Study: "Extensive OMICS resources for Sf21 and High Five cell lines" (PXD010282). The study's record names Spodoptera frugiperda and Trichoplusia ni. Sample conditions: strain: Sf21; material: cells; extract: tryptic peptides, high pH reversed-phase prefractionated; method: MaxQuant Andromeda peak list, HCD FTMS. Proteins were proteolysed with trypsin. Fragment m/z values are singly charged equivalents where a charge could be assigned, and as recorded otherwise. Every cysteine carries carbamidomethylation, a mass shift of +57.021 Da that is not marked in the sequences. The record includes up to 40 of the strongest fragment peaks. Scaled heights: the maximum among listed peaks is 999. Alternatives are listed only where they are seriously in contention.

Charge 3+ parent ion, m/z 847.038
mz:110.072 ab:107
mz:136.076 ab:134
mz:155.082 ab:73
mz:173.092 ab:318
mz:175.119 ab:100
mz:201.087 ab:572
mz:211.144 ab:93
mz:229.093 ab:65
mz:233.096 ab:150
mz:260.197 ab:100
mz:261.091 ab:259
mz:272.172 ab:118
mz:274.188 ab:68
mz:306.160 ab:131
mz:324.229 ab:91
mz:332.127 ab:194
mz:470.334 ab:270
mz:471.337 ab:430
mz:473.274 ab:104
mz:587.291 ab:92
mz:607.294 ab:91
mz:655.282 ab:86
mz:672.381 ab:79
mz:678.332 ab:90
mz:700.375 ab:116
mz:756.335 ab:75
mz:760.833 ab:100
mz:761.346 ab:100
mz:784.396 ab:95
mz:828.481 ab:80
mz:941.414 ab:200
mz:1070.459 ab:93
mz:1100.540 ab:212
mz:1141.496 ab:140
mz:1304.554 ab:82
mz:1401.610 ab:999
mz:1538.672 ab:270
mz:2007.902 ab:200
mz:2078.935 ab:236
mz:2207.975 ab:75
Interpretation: AEMEAGGNIQHPYAEGGATGYEMR
Confidence: 99%
Could also be: n/a
Formula: C106H159N31O38S2 | Explained intensity: 67% | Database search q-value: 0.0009 | From protein: Dynactin subunit 1 (LOC126912239, A0A9R0E634) | Measured neutral mass: 2538.092 Da | Order not shown by the fragments: A1-E2, G6-Q10, G16-A18, G20-E22
Explained peaks: 110.072: imm H | 136.076: imm Y | 173.092: a2 | 175.119: y1 | 201.087: b2 | 229.093: GGN internal | 233.096: EM-CO internal | 261.091: EM internal | 306.160: y2 | 332.127: b3 | 655.282: y5 | 756.335: y6 | 760.833: y14-H2O++ | 941.414: y9 | 1070.459: y10 | 1141.496: y11 | 1304.554: y12 | 1401.610: y13 | 1538.672: y14 | 2007.902: y19 | 2078.935: y20 | 2207.975: y21